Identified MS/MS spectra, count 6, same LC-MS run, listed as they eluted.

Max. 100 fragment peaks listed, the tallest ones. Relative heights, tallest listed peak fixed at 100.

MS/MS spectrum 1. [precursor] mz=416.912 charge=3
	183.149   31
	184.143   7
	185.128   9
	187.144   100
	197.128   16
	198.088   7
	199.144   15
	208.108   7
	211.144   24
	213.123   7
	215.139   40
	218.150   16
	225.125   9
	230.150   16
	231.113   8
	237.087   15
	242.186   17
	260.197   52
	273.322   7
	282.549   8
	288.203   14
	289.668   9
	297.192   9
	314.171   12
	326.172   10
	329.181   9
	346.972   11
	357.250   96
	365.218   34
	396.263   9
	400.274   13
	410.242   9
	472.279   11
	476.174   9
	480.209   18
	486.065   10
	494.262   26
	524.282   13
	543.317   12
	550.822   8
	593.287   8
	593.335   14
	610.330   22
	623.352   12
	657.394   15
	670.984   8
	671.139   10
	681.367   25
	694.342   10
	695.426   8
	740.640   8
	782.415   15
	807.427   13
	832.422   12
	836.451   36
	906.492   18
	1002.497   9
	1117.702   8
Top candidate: ITKAEIVEFAK (confidence 99%)
Mods: none
Formula: C58H97N13O17
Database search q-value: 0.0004
Protein's organism: Chlorobaculum tepidum
Labelled peaks:
| m/z | ion |
|---|---|
| 218.150 | y2 |
| 365.218 | y3 |
| 494.262 | y4 |
| 593.335 | y5 |
| 906.492 | y8 |
| 215.139 | b2 |
| 543.317 | b5 |
| 197.128 | b2-18 |
| 396.263 | b4-18 |
| 187.144 | a2 |
| 314.171 | internal AEI |
| 329.181 | internal KAE |

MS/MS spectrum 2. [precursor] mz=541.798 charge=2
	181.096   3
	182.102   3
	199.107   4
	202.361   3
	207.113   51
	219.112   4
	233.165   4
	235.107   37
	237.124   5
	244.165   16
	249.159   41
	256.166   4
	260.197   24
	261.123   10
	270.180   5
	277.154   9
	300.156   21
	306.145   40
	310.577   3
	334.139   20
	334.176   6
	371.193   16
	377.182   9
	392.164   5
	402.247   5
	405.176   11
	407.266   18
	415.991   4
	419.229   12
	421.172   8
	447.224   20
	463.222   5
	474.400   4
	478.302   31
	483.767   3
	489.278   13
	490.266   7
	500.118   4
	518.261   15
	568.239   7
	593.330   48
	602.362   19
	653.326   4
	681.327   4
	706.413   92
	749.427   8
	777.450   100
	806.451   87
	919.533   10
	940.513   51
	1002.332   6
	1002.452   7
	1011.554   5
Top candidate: AAYAIDAFLK (confidence 99%)
Mods: none
Formula: C52H79N11O14
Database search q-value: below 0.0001
Labelled peaks:
| m/z | ion |
|---|---|
| 260.197 | y2 |
| 407.266 | y3 |
| 478.302 | y4 |
| 593.330 | y5 |
| 706.413 | y6 |
| 777.450 | y7 |
| 940.513 | y8 |
| 1011.554 | y9 |
| 306.145 | b3 |
| 377.182 | b4 |
| 490.266 | b5 |
| 207.113 | internal AY-28 |
| 219.112 | internal AF |
| 235.107 | internal AY |
| 300.156 | internal AID |
| 334.139 | internal DAF |
| 371.193 | internal AIDA |
| 419.229 | internal AYAI |
| 447.224 | internal IDAF |
| 463.222 | internal YAID |
Probably co-isolated: YLGFLSGAVR, 2+, precursor 541.80. Ions: b2 277.154, b3 334.176, y4 402.247, y5 489.278, y6 602.362, y7 749.427, y8 806.451, y9 919.533

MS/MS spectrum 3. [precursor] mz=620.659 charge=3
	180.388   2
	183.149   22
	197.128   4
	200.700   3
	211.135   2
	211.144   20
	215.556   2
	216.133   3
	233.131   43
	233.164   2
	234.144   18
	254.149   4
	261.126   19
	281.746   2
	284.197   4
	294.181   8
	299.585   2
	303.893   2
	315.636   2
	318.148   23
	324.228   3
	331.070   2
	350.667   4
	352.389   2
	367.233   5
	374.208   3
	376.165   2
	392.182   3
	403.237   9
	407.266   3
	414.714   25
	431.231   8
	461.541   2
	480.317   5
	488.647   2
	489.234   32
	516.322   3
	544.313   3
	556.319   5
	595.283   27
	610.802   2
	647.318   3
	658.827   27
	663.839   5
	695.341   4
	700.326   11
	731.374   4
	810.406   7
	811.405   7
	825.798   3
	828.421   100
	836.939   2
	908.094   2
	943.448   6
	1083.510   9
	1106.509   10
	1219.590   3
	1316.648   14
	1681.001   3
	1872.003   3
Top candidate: M[Oxidation]IGLIPLYDPPREDSK (confidence 99%)
Mods: oxidation on M1
Formula: C83H134N20O26S
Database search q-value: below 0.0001
Protein's organism: Chlorobaculum tepidum
Labelled peaks:
| m/z | ion |
|---|---|
| 234.144 | y2 |
| 731.374 | y6 |
| 828.421 | y7 |
| 414.714 | y7^2 |
| 943.448 | y8 |
| 1106.509 | y9 |
| 1219.590 | y10 |
| 1316.648 | y11 |
| 658.827 | y11^2 |
| 261.126 | b2 |
| 318.148 | b3 |
| 431.231 | b4 |
| 544.313 | b5 |
| 216.133 | y2-18 |
| 810.406 | y7-18 |
| 197.128 | b2-64 |
| 254.149 | b3-64 |
| 367.233 | b4-64 |
| 480.317 | b5-64 |
| 233.131 | a2 |
| 403.237 | a4 |
| 516.322 | a5 |
| 183.149 | internal IP-28 |
| 211.144 | internal IP |
| 284.197 | internal IGL |
| 324.228 | internal LIP |
| 374.208 | internal PLY |
| 392.182 | internal LYD |
| 489.234 | internal PLYD |
| 595.283 | internal PPRED |
| 811.405 | y7-18 iso1 |

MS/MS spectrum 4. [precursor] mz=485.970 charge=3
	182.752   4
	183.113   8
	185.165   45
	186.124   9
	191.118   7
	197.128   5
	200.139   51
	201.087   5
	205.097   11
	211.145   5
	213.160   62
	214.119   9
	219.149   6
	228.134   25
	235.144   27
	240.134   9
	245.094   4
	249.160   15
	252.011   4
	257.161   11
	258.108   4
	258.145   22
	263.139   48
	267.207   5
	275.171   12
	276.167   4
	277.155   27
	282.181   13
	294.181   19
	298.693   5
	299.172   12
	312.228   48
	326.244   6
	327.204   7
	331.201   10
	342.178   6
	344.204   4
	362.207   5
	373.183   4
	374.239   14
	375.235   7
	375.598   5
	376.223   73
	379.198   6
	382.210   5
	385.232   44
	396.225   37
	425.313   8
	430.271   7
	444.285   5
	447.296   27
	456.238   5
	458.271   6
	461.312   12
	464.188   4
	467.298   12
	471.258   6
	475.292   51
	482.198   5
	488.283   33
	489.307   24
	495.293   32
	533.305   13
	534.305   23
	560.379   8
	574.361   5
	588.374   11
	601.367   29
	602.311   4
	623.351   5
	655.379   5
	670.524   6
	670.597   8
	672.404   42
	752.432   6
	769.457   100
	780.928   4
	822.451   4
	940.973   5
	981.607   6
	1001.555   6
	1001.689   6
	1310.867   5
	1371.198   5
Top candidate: VIVYLVPAINVQK (confidence 99%)
Mods: none
Formula: C70H118N16O17
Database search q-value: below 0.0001
Protein's organism: Chlorobaculum tepidum
Labelled peaks:
| m/z | ion |
|---|---|
| 275.171 | y2 |
| 374.239 | y3 |
| 488.283 | y4 |
| 601.367 | y5 |
| 672.404 | y6 |
| 769.457 | y7 |
| 385.232 | y7^2 |
| 981.607 | y9 |
| 213.160 | b2 |
| 312.228 | b3 |
| 475.292 | b4 |
| 588.374 | b5 |
| 257.161 | y2-18 |
| 258.145 | y2-17 |
| 471.258 | y4-17 |
| 655.379 | y6-17 |
| 752.432 | y7-17 |
| 185.165 | a2 |
| 447.296 | a4 |
| 560.379 | a5 |
| 186.124 | internal NV-28 |
| 197.128 | internal VP |
| 200.139 | internal IN-28 |
| 214.119 | internal NV |
| 228.134 | internal IN |
| 235.144 | internal VY-28 |
| 249.160 | internal YL-28 |
| 263.139 | internal VY |
| 277.155 | internal YL |
| 282.181 | internal PAI |
| 299.172 | internal AIN |
| 327.204 | internal INV |
| 342.178 | internal NVQ |
| 376.223 | internal IVY |
| 396.225 | internal PAIN |
| 489.307 | internal IVYL |
| 495.293 | internal PAINV |
| 623.351 | internal PAINVQ |

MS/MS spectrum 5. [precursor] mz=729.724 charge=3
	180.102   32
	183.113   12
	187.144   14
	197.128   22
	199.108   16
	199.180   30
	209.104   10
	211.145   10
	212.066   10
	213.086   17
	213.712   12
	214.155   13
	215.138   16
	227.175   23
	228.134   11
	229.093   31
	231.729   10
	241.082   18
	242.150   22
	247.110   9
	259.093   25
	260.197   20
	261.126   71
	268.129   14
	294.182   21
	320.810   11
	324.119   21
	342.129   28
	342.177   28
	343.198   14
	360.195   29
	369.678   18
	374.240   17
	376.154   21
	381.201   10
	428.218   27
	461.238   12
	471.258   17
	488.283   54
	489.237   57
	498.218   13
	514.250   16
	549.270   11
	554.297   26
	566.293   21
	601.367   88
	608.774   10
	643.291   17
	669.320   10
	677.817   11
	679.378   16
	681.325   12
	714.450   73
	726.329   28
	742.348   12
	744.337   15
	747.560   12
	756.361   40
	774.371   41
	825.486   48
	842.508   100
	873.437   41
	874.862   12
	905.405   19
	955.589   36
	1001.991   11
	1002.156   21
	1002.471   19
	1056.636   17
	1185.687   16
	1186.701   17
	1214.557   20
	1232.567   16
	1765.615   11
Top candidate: IM[Oxidation]VEPTSVEETIQILNNIK (confidence 99%)
Mods: oxidation on M2
Formula: C95H163N23O33S
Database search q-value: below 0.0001
Protein's organism: Chlorobaculum tepidum
Labelled peaks:
| m/z | ion |
|---|---|
| 260.197 | y2 |
| 374.240 | y3 |
| 488.283 | y4 |
| 601.367 | y5 |
| 714.450 | y6 |
| 842.508 | y7 |
| 955.589 | y8 |
| 1056.636 | y9 |
| 1185.687 | y10 |
| 261.126 | b2 |
| 360.195 | b3 |
| 489.237 | b4 |
| 774.371 | b7 |
| 873.437 | b8 |
| 1002.471 | b9 |
| 1232.567 | b11 |
| 471.258 | y4-17 |
| 825.486 | y7-17 |
| 197.128 | b2-64 |
| 756.361 | b7-18 |
| 1214.557 | b11-18 |
| 187.144 | internal TI-28 |
| 199.108 | internal PT |
| 199.180 | internal IL-28 |
| 214.155 | internal IQ-28 |
| 215.138 | internal TI |
| 227.175 | internal IL |
| 228.134 | internal LN |
| 229.093 | internal NN |
| 241.082 | internal EE-18 |
| 242.150 | internal IQ |
| 247.110 | internal M[Oxidation]V |
| 259.093 | internal EE |
| 342.177 | internal LNN |
| 343.198 | internal TIQ |
| 376.154 | internal M[Oxidation]VE |
| 514.250 | internal PTSVE |
| 643.291 | internal PTSVEE |

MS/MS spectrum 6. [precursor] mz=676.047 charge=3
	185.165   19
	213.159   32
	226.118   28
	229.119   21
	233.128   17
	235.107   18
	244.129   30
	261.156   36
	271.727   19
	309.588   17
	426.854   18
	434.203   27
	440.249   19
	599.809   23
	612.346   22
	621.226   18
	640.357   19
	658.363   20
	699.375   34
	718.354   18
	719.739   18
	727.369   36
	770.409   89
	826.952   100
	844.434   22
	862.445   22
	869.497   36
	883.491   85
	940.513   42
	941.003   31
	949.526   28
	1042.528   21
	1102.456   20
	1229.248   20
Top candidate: GREIVGDSIDRVLELLNK (confidence 90%)
Mods: none
Formula: C87H152N26O29
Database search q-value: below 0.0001
Protein's organism: Chlorobaculum tepidum
Labelled peaks:
| m/z | ion |
|---|---|
| 261.156 | y2 |
| 612.346 | b6 |
| 727.369 | b7 |
| 599.809 | b11^2 |
| 770.409 | b14^2 |
| 826.952 | b15^2 |
| 883.491 | b16^2 |
| 940.513 | b17^2 |
| 244.129 | y2-17 |
| 699.375 | a7 |
| 185.165 | internal IV-28 |
| 213.159 | internal IV |
| 229.119 | internal ID |

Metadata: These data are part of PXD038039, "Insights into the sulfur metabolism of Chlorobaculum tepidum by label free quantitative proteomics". Taxonomy: Chlorobaculum tepidum TLS. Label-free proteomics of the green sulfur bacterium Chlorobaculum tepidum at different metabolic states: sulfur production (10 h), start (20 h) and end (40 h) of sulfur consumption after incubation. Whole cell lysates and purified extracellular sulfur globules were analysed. Conditions of this sample: material: whole cell lysate; time: 40 hours post incubation. Cleavage enzyme: trypsin. Note that fragmentation was by HCD.